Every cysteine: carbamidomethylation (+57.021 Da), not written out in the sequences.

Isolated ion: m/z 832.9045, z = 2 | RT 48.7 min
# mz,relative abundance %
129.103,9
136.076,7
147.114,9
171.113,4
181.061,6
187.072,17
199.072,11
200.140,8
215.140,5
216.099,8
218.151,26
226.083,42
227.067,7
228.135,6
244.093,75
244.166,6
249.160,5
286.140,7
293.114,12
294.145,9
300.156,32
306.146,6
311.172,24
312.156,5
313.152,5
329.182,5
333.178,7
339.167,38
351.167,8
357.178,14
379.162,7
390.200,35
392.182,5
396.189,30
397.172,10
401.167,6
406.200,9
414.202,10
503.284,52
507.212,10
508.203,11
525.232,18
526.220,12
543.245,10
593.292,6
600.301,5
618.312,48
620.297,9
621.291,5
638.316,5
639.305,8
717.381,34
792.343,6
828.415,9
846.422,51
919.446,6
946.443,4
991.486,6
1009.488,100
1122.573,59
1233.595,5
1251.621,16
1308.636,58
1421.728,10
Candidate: ENLGELYEVDLGDAK, probability 0.99
Modifications: none; Formula: C72H113N17O28; Matched intensity: 87%; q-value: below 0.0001; Source protein: Vesicular-fusion protein sec17 (FUG_LOCUS356266, A0A4U9F9Y6); Species: Gibberella zeae; Precursor neutral mass: 1663.794 Da
Peak labels: 129.103 is y1-18 | 136.076 is imm Y | 147.114 is y1 | 171.113 is int(LG) | 187.072 is int(GE) | 200.140 is y2-18 | 216.099 is a2 | 218.151 is y2 | 226.083 is b2-18 | 227.067 is b2-17 | 228.135 is int(NL) | 244.093 is b2 | 286.140 is int(DLG) | 293.114 is int(YE) | 300.156 is int(LGE) | 329.182 is a3 | 333.178 is y3 | 339.167 is b3-18 | 357.178 is b3 | 390.200 is y4 | 392.182 is int(YEV) | 396.189 is b4-18 | 397.172 is b4-17 | 401.167 is int(DLGD) | 406.200 is int(ELY) | 414.202 is b4 | 503.284 is y5 | 507.212 is int(YEVD) | 525.232 is b5-18 | 526.220 is b5-17 | 543.245 is b5 | 600.301 is y6-18 | 618.312 is y6 | 638.316 is b6-18 | 639.305 is b6-17 | 717.381 is y7 | 828.415 is y8-18 | 846.422 is y8 | 991.486 is y9-18 | 1009.488 is y9 | 1122.573 is y10 | 1233.595 is y11-18 | 1251.621 is y11 | 1308.636 is y12 | 1421.728 is y13

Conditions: The sample originates from Fusarium graminearum. Digestion of the proteins employed trypsin. The data come from Q Exactive.